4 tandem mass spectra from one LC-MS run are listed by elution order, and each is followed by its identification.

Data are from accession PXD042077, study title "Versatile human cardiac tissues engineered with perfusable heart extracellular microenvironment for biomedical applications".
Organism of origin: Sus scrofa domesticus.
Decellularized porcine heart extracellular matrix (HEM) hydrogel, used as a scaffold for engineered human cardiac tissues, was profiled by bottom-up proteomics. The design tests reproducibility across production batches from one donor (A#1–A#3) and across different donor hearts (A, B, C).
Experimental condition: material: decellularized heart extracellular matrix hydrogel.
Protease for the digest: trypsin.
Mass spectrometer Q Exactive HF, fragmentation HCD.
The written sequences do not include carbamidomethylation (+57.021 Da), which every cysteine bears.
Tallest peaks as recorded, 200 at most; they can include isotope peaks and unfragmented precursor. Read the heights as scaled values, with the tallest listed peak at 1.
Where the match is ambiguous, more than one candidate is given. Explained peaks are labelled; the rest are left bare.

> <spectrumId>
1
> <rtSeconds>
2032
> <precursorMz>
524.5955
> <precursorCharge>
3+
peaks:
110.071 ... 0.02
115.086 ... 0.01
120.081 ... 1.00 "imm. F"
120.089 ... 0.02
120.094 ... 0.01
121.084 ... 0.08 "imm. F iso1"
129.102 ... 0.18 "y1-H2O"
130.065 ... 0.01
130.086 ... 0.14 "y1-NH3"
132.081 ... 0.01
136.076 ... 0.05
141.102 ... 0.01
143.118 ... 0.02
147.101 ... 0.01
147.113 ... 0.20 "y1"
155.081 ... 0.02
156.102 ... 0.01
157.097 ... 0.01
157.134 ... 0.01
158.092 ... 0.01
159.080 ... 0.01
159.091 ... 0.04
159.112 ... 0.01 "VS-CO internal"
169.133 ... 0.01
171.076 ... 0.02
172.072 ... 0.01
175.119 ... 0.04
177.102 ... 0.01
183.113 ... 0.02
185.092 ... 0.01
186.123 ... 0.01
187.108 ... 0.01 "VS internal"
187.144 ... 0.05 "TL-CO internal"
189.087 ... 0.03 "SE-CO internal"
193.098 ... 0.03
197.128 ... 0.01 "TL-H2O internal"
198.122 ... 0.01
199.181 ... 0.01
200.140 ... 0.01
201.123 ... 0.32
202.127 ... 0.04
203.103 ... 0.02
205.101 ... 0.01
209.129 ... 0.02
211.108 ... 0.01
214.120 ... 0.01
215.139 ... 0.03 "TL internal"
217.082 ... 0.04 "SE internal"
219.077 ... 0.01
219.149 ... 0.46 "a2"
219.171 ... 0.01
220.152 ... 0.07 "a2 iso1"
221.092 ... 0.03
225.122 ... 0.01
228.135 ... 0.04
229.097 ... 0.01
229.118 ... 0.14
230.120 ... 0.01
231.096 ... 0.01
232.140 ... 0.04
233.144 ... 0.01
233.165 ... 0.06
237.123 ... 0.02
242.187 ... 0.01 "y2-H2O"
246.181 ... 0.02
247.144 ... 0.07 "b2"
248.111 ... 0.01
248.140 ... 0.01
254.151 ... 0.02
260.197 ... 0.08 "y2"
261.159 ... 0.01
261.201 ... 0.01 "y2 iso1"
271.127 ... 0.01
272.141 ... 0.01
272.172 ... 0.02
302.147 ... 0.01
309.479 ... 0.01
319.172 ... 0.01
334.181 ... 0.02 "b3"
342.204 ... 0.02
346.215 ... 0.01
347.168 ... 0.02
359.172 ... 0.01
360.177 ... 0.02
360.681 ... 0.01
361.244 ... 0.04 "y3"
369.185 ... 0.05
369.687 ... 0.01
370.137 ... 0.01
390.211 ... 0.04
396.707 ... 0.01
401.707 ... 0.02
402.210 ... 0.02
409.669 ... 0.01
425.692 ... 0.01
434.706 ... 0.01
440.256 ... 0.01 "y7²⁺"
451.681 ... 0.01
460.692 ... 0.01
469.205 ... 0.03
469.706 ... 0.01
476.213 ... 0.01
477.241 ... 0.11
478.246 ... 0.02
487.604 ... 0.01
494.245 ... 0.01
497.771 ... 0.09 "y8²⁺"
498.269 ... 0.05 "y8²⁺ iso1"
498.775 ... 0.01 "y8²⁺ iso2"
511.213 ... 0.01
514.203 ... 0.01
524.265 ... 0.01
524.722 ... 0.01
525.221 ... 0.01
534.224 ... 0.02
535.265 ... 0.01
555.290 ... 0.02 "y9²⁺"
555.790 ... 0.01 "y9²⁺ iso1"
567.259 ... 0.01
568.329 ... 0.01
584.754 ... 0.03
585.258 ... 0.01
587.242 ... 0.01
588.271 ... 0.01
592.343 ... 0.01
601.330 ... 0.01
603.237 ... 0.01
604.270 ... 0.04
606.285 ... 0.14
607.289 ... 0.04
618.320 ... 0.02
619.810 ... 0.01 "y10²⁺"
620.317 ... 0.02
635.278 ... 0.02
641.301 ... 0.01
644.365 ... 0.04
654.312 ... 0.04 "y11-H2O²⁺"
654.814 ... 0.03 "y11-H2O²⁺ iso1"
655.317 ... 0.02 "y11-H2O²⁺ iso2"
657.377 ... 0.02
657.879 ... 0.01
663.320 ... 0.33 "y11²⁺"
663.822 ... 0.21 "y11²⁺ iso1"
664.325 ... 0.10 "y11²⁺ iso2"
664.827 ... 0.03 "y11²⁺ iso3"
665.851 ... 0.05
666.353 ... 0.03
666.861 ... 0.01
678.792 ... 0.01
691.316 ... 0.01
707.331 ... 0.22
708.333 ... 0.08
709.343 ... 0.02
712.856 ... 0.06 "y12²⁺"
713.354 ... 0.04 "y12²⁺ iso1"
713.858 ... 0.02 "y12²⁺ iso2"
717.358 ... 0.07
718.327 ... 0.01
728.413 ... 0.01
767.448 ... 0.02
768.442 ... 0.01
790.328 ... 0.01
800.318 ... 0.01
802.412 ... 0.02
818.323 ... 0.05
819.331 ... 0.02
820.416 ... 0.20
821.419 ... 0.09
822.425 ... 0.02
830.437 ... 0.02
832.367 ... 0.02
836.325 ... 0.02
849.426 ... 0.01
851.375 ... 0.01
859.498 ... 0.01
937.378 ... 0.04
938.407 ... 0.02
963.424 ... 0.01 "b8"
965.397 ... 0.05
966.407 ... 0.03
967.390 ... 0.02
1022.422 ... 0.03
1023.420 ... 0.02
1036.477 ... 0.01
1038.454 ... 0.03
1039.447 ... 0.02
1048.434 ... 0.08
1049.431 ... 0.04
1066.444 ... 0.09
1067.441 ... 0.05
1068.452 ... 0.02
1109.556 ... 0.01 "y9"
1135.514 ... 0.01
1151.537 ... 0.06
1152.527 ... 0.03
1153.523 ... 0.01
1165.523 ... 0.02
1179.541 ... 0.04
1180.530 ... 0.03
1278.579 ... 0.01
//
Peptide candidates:
#1 FVSEDDRNTFTLK, probability 99%
Formula: C69H106N18O24
Calculated mass: 1570.7627 Da
Explained intensity: 46%
Looks chimeric with: DILTESAGSR (2+, m/z 524.77): 175.12 y1 | 229.12 b2 | 319.17 y3 | 342.20 b3 | 390.21 y4 | 477.24 y5 | 606.29 y6 | 707.33 y7 | 820.42 y8

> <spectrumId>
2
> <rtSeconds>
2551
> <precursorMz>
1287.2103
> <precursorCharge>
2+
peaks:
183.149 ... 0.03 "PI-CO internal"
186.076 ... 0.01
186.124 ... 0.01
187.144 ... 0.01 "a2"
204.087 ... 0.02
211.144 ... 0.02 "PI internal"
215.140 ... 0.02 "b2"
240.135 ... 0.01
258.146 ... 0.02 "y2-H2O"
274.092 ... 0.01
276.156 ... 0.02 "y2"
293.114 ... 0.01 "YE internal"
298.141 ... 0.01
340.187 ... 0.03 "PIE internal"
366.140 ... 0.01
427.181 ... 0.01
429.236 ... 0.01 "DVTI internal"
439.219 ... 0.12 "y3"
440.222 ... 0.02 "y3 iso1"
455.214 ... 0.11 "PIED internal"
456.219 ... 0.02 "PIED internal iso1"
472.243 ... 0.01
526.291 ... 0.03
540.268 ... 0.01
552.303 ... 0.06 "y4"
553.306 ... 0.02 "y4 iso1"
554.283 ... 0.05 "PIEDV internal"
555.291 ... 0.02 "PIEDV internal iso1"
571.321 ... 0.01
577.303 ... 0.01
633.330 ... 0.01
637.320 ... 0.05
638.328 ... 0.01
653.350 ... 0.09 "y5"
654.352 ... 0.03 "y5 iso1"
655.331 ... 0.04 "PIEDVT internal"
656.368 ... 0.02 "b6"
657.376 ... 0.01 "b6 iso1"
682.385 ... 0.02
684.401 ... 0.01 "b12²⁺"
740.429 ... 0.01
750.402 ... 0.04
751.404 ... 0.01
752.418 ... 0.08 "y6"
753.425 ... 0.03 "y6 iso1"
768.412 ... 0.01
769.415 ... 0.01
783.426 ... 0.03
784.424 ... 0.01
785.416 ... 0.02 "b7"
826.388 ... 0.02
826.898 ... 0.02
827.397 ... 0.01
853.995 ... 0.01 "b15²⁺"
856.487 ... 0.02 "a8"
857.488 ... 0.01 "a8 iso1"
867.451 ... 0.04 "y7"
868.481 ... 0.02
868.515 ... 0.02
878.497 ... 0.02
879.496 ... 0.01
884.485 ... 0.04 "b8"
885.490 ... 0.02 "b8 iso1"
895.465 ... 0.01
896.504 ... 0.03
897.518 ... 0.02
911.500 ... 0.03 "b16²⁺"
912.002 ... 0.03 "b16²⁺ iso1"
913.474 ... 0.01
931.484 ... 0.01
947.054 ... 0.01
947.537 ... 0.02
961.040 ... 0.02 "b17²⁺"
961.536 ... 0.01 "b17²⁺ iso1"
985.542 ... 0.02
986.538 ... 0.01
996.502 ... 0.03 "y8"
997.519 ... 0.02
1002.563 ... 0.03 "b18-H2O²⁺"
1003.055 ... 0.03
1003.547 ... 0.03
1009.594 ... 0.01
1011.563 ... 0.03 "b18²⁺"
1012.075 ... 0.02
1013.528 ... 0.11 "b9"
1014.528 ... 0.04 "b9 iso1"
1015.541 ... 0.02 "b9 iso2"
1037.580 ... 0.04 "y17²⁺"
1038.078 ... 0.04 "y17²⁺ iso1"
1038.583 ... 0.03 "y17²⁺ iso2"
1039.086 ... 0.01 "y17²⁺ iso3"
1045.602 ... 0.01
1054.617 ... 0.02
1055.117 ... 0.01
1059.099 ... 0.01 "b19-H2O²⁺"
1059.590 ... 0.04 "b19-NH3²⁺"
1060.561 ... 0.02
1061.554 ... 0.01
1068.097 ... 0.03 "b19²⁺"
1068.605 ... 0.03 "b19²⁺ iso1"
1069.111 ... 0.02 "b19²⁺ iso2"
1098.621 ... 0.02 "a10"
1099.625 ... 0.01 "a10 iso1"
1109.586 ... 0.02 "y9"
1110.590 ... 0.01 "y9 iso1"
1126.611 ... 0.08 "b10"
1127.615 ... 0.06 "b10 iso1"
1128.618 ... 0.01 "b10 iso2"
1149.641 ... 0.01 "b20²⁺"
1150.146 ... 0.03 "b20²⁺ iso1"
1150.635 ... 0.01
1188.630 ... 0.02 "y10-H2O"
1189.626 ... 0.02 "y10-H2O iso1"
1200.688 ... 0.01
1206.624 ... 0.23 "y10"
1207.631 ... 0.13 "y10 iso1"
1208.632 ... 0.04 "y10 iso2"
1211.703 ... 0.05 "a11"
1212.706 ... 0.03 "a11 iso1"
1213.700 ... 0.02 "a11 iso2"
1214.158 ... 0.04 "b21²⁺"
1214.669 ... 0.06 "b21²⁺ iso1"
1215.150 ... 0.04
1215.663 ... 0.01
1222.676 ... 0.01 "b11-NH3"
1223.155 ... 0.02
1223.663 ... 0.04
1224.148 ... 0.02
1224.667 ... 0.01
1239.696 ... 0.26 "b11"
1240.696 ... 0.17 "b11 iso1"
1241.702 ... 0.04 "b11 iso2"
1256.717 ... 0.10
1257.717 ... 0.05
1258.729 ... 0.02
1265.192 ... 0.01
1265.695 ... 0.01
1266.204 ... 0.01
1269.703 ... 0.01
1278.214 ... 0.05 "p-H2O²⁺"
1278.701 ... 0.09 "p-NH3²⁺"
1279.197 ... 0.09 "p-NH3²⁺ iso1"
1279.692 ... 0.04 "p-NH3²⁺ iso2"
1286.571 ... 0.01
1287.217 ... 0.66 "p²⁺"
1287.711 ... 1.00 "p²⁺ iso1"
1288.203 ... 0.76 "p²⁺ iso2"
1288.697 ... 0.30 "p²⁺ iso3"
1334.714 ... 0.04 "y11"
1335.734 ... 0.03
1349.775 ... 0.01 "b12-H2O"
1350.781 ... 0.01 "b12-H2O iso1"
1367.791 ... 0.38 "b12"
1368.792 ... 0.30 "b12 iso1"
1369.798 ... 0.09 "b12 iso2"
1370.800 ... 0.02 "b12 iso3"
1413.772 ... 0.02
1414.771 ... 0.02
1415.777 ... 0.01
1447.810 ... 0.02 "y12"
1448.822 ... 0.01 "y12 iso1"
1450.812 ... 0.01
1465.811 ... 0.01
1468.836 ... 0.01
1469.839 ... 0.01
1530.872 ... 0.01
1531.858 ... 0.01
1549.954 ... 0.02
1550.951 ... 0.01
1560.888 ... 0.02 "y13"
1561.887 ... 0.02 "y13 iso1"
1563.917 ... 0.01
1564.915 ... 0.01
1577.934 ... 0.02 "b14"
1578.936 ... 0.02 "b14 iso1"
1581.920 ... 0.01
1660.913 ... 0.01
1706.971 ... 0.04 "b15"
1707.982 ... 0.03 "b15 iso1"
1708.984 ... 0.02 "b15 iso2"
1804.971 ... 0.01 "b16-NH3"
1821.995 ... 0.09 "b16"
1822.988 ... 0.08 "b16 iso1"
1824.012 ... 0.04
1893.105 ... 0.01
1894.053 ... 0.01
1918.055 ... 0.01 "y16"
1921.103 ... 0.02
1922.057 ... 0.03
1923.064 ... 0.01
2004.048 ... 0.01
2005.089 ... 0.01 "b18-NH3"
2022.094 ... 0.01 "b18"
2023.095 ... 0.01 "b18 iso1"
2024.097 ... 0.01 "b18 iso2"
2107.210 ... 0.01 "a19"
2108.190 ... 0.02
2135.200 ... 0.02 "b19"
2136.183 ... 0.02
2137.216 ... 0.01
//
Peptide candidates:
#1 LTLGDREVELLKPIEDVTIYEK, probability 99%
Formula: C116H193N27O38
Calculated mass: 2572.4000 Da
Explained intensity: 82%

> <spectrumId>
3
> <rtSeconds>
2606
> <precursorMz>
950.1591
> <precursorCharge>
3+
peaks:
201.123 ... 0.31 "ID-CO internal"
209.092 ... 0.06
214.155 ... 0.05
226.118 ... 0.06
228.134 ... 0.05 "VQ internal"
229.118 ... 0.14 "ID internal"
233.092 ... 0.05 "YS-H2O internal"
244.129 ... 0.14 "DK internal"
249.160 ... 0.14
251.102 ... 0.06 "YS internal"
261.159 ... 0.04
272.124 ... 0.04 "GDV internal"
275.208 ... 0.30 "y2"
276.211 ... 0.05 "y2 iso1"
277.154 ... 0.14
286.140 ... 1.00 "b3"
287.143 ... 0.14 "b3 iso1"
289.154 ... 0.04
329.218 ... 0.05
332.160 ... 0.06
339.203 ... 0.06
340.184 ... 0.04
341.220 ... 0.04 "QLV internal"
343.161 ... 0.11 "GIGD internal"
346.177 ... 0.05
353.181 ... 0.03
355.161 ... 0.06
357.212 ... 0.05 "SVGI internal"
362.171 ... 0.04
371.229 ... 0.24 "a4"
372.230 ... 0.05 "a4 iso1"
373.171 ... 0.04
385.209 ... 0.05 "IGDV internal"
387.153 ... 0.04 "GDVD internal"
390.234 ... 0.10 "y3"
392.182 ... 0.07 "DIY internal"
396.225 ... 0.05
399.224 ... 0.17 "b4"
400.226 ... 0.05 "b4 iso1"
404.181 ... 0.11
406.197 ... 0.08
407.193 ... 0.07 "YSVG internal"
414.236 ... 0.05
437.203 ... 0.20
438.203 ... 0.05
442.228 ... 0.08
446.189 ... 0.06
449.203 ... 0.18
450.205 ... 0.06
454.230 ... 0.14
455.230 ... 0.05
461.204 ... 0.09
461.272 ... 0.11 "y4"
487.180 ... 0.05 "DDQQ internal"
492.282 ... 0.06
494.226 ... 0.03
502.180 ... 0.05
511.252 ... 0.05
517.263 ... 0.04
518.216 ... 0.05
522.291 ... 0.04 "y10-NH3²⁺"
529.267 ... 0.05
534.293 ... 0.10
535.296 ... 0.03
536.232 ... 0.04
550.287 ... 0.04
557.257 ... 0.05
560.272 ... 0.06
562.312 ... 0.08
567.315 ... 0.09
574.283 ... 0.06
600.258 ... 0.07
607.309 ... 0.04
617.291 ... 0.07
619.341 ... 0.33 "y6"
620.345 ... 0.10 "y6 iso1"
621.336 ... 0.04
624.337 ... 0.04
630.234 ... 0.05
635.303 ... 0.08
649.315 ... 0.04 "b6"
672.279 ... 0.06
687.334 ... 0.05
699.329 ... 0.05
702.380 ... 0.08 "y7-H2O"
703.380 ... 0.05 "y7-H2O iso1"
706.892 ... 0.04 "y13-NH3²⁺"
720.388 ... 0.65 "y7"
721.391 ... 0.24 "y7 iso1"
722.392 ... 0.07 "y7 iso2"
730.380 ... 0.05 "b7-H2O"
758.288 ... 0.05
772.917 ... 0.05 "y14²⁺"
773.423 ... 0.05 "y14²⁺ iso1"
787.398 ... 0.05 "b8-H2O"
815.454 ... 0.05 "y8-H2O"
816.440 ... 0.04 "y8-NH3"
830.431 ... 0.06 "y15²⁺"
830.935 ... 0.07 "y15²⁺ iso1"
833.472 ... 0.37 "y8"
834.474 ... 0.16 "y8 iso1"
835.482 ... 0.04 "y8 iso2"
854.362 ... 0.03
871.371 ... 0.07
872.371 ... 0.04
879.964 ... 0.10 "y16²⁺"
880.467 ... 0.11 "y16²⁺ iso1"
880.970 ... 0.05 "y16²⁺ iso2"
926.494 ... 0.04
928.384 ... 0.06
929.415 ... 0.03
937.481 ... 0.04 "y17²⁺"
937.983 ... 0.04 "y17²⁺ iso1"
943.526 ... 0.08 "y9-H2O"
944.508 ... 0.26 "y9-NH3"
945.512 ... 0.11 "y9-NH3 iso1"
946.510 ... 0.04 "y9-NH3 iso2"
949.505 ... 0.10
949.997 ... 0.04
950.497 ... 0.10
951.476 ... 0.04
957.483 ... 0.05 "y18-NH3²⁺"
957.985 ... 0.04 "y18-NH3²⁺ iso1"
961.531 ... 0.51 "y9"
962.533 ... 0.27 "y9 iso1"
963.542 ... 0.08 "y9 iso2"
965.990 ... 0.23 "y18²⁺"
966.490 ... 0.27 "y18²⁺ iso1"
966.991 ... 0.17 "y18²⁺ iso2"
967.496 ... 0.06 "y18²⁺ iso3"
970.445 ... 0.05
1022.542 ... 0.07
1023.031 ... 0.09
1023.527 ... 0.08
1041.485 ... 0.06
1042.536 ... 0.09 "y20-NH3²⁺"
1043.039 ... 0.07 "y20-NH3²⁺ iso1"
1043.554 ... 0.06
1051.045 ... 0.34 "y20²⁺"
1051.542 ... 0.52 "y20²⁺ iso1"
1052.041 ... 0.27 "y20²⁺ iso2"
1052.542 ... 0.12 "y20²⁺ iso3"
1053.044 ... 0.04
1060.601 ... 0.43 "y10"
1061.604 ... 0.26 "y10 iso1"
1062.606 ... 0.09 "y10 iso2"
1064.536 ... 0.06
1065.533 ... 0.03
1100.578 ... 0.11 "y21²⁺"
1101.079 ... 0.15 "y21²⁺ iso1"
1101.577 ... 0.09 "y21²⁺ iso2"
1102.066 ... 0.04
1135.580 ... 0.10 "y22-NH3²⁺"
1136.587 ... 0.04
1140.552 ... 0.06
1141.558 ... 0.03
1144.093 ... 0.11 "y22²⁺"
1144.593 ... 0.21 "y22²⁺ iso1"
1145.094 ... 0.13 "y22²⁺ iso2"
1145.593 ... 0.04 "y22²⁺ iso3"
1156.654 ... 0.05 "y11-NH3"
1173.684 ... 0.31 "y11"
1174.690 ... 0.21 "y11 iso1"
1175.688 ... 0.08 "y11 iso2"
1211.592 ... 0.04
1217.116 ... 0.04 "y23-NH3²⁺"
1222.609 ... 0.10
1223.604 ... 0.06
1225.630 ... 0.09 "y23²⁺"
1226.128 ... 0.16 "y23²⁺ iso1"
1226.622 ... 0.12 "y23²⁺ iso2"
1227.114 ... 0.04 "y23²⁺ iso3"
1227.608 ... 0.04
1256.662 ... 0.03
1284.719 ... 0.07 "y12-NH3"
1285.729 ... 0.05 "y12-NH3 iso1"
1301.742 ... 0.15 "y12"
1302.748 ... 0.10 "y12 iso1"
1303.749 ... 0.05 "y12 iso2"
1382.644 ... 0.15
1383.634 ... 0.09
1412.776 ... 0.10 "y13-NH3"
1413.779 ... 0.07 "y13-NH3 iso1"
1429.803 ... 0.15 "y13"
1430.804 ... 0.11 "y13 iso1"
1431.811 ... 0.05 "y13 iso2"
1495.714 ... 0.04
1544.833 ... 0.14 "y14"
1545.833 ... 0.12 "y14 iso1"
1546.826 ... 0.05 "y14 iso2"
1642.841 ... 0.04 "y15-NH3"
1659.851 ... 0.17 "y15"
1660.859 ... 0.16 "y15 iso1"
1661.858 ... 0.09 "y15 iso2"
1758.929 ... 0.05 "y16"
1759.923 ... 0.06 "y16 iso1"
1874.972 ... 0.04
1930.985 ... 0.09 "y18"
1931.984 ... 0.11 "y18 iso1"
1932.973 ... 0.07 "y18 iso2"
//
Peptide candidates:
#1 GIDIYSVGIGDVDDQQLVQITGTADKK, probability 99%
Formula: C123H202N32O45
Calculated mass: 2847.4502 Da
Explained intensity: 73%
Looks chimeric with: YLEICSADGQDTLFLR (2+, m/z 950.96): 277.15 b2 | 406.20 b3 | 949.51 y8 | 1064.54 y9 | 1222.61 y11 | 1382.64 y12 | 1495.71 y13

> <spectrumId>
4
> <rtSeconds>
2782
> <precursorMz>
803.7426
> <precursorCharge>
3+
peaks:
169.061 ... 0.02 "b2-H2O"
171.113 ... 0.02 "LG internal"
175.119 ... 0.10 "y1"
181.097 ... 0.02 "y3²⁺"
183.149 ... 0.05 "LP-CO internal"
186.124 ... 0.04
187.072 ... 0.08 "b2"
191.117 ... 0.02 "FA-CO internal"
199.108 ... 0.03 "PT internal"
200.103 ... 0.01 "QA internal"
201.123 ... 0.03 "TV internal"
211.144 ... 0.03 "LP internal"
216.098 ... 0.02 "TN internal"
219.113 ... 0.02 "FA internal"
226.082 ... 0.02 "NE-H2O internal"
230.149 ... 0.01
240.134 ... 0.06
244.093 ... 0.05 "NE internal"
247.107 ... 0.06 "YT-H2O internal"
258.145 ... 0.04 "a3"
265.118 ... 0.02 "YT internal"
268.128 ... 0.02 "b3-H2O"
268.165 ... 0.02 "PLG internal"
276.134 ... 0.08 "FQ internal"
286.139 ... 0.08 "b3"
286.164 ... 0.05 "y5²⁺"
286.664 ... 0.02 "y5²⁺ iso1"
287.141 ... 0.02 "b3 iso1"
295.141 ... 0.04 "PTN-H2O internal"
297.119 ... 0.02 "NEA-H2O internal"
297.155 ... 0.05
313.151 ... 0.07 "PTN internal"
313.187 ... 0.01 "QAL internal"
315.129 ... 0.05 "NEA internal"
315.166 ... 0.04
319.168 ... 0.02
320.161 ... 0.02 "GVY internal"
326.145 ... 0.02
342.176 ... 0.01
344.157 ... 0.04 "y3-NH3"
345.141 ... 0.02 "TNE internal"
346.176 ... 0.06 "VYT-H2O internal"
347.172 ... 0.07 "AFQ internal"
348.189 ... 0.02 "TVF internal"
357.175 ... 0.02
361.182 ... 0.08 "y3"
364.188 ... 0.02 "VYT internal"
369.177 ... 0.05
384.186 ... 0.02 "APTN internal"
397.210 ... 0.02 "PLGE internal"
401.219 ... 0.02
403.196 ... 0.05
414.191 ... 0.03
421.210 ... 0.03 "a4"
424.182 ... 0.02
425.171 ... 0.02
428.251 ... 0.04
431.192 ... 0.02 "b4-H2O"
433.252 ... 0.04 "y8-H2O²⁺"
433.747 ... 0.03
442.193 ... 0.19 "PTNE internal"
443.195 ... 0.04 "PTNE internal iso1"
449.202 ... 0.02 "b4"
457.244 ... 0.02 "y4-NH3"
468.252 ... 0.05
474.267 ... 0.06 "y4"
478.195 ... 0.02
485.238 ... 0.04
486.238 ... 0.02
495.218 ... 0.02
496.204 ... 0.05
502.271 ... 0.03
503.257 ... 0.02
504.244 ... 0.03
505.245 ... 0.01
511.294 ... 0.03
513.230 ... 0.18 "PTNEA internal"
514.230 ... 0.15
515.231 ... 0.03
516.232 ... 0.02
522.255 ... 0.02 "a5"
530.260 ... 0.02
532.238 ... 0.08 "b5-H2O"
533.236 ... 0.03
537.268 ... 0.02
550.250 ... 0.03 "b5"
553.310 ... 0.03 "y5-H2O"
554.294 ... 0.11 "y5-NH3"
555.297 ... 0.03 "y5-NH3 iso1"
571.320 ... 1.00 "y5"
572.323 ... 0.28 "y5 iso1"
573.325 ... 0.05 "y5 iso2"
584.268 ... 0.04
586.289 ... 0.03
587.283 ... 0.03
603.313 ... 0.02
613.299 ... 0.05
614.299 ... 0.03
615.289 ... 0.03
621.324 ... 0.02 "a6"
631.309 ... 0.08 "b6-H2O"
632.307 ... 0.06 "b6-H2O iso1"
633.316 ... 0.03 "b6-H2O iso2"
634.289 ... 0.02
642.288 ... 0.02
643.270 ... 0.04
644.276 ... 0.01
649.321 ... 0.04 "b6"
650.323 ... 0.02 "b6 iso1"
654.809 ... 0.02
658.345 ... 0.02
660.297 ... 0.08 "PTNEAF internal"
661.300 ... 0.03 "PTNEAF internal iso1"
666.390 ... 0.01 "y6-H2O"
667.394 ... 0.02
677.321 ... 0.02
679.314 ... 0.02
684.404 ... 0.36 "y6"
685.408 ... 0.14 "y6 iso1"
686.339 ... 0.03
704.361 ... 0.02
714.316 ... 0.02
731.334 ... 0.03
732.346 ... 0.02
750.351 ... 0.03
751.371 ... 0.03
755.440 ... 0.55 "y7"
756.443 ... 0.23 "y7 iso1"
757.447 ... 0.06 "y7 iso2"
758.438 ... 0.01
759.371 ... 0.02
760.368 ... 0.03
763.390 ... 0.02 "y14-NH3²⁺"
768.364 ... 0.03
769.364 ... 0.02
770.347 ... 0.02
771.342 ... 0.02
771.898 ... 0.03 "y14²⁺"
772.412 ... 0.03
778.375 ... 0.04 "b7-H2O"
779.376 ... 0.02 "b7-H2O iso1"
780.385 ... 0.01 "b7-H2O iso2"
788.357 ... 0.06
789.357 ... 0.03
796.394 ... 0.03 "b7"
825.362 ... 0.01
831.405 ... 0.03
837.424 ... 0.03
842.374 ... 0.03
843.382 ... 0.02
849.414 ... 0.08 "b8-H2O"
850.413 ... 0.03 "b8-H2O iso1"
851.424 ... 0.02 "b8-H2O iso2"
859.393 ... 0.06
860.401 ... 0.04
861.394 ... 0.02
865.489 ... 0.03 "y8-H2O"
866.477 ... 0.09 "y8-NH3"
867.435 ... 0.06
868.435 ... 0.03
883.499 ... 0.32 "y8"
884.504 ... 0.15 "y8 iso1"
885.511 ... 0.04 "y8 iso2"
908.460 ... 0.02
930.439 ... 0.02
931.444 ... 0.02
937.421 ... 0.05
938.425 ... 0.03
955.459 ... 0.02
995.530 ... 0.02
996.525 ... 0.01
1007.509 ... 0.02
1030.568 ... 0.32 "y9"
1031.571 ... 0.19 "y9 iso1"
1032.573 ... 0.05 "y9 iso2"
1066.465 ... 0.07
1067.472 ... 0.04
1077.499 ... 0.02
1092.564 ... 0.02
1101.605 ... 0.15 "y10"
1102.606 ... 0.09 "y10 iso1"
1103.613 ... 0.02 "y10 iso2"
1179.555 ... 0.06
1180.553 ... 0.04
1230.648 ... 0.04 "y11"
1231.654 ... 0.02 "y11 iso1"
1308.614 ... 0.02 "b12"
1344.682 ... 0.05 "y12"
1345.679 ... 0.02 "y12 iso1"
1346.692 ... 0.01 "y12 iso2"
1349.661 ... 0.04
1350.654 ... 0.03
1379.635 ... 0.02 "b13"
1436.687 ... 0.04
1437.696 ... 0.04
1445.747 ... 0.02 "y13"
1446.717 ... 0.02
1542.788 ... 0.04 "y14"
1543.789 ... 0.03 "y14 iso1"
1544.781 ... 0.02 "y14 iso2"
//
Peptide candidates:
#1 EGVYTVFAPTNEAFQALPLGER, probability 99%
Formula: C110H165N27O34
Calculated mass: 2408.2012 Da
Explained intensity: 72%